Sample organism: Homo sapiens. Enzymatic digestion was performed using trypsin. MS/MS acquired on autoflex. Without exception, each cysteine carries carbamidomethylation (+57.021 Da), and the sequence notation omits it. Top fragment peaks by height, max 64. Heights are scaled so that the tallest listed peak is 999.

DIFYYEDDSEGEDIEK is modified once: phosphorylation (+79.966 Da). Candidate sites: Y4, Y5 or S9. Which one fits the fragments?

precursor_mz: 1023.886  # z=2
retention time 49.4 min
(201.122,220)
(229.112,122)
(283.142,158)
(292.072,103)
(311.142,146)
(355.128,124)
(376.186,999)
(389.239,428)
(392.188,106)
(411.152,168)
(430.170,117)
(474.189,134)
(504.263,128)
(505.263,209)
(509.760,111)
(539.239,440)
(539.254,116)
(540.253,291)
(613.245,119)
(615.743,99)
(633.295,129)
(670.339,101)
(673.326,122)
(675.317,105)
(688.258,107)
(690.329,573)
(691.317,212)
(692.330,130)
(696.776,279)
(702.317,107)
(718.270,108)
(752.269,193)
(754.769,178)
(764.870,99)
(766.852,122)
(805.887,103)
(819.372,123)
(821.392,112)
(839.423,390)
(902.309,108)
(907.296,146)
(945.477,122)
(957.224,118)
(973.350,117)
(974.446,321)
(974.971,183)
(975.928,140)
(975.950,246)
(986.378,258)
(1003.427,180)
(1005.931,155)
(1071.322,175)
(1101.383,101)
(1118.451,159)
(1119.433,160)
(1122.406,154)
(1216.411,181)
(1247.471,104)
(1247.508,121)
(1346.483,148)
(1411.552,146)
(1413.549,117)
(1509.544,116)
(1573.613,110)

The ion evidence from b5 at 702.317, y8 at 986.378 and y10 at 1216.411 matches a modified S9 and not a modification on Y5. The modification must be on S9, not on Y4, to fit y12^2+ at 754.769, y8 at 986.378 and y10 at 1216.411. Answer: S9 (DIFYYEDDS[+79.9663]EGEDIEK).

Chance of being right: 99%
Ions assigned:
389.239,y3
504.263,y4
690.329,y6
819.372,y7
986.378,y8
1101.383,y9
1216.411,y10
754.769,y12^2+
376.186,b3
539.254,b4
702.317,b5
1003.427,y9-H3PO4
1118.451,y10-H3PO4
1247.508,y11-H3PO4
1573.613,y13-H3PO4
201.122,a2